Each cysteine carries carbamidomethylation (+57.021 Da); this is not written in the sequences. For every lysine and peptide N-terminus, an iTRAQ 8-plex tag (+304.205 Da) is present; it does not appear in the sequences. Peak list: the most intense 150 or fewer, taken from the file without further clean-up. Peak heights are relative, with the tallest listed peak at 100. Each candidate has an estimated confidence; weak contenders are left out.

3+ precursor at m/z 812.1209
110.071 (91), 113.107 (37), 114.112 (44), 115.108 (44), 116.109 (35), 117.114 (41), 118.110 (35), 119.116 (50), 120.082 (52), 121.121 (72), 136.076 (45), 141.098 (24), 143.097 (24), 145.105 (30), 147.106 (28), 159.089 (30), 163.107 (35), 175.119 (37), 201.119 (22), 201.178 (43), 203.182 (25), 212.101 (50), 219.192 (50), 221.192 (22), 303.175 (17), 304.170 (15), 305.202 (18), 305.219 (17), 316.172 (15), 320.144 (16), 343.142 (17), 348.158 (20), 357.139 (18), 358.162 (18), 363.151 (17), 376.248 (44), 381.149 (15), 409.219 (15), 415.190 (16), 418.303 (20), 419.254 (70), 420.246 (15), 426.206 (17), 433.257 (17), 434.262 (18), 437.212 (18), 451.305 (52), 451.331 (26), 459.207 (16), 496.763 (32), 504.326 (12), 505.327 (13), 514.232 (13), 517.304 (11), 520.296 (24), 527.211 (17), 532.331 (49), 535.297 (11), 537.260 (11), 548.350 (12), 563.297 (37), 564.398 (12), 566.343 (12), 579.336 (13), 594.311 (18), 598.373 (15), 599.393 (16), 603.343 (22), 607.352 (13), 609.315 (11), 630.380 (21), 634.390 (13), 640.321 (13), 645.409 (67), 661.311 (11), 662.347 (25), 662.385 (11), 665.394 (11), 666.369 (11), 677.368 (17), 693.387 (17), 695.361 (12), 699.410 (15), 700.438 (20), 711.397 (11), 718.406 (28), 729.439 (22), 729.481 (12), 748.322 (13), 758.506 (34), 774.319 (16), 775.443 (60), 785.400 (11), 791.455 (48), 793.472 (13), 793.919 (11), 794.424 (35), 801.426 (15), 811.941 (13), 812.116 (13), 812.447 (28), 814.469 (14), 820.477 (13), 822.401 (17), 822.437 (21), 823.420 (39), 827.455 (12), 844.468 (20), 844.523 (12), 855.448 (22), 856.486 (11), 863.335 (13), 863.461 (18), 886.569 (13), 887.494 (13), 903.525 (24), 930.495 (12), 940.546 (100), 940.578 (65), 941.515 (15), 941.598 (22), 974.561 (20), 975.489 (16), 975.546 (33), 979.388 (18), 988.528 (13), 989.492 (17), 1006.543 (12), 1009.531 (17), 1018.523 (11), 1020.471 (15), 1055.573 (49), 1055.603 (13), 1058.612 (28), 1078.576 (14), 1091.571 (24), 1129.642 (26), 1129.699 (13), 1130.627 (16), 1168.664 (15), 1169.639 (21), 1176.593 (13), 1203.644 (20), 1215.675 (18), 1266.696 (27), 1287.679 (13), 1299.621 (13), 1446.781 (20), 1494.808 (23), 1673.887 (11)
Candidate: NLILQGDAHIDPNVLQLTR [very high]
PTMs: only the fixed ones
Explained intensity: 31%
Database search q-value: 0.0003
Explained peaks:
110.071 H immonium
113.107 tag reporter
114.112 tag reporter
115.108 tag reporter
116.109 tag reporter
117.114 tag reporter
118.110 tag reporter
119.116 tag reporter
121.121 tag reporter
175.119 y1+
381.149 internal GDAH
419.254 b1+
437.212 internal DAHI
517.304 y4+
532.331 b2+
630.380 y5+
645.409 b3+
665.394 internal PNVLQL
758.506 b4+
844.468 b13-H2O++
886.569 b5+
940.546 y8+
1055.573 y9+
1058.612 b7+
1129.642 b8+
1130.627 b18++
1168.664 y10+
1266.696 b9+
1494.808 b11+

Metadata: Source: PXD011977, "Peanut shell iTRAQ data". The specimen is from Arachis hypogaea. The sample: run type: fraction series; material: shell; extract: high-pH reversed-phase peptide fraction; itraq channels: mixed treatment conditions. The digestion used trypsin. What were the spectra measured on? TripleTOF 5600.